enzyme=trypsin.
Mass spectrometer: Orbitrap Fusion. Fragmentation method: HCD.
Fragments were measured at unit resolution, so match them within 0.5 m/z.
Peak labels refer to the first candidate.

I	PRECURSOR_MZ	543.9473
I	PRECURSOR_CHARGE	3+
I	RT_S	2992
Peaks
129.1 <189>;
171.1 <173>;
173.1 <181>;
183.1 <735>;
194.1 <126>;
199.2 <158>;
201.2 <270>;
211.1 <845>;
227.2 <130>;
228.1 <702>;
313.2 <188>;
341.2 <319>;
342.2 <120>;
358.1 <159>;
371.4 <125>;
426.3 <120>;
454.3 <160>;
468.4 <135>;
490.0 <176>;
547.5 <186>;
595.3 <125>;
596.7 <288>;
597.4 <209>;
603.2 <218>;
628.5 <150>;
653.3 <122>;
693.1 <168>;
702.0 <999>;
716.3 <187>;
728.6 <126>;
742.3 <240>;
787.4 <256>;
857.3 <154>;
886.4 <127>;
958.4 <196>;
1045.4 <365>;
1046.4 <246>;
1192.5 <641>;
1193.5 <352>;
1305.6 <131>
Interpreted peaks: 595.3 -> y4; 742.3 -> y5 +F; 857.3 -> y6 +D; 958.4 -> y7 +T; 1045.4 -> y8 +S; 1192.5 -> y9 +F; 596.7 -> y9²⁺; 1305.6 -> y10 +L; 653.3 -> y10²⁺; 702.0 -> y11²⁺ +P; 468.4 -> y11³⁺; 228.1 -> b2 +VQ; 129.1 -> y1-H2O; 211.1 -> b2-NH3; 1046.4 -> y8 iso1; 1193.5 -> y9 iso1
Peptide call: VQPLFSTDFYREK [99%]
Modifications: none
Formula: C76H112N18O22
Theoretical neutral mass: 1628.8199 Da
Precursor error: +0.1 ppm
Bond coverage: 8 of 12
Precursor neutral mass: 1628.820 Da
Residues whose order the peaks leave open: V1-Q2, Y10-K13